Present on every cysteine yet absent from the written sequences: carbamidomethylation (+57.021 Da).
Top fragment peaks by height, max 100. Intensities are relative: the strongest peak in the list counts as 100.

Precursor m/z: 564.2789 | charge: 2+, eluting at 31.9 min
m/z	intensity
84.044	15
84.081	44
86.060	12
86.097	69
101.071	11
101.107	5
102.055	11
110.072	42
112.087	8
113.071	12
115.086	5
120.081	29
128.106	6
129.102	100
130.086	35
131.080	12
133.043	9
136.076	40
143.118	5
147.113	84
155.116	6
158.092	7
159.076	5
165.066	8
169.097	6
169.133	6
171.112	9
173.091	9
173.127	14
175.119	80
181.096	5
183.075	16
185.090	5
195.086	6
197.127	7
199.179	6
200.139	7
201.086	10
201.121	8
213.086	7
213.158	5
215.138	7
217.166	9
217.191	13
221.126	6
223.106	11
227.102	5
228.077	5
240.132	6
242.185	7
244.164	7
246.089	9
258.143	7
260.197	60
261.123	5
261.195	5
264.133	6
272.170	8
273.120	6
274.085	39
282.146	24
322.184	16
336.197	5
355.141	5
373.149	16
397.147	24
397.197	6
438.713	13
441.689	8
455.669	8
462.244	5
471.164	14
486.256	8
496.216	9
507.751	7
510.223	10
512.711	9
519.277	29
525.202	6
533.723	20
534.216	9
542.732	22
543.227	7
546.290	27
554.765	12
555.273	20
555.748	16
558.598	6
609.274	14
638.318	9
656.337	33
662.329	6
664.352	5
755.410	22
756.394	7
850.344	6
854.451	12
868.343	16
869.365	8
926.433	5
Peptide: (+42.01)-ACVVHGSDLK
Assignment confidence: probable, 90%
Mods: acetylation on the N-terminus
Calculated mass: 1126.5441 Da
Explained intensity: 46%
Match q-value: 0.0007
Precursor neutral mass: 1126.543 Da
Assigned peaks: 84.081 immonium K-17, 86.060 a1, 86.097 immonium L/I, 101.107 immonium K, 110.072 immonium H, 129.102 y1-18, 130.086 y1-17, 133.043 immonium C(cam), 147.113 y1, 242.185 y2-18, 246.089 a2, 260.197 y2, 274.085 b2, 355.141 b3-18, 373.149 b3, 397.147 int HGSD, 507.751 y9^2, 519.277 y5, 555.273 parent-18^2, 609.274 b5, 638.318 y6-18, 656.337 y6, 755.410 y7, 850.344 b8-18

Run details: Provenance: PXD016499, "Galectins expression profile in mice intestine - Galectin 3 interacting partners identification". Source species: Mus musculus. Sample details: strain: C57BL/6; material: jejunum enterocytes. Cleavage enzyme: trypsin. The data were collected using HCD fragmentation.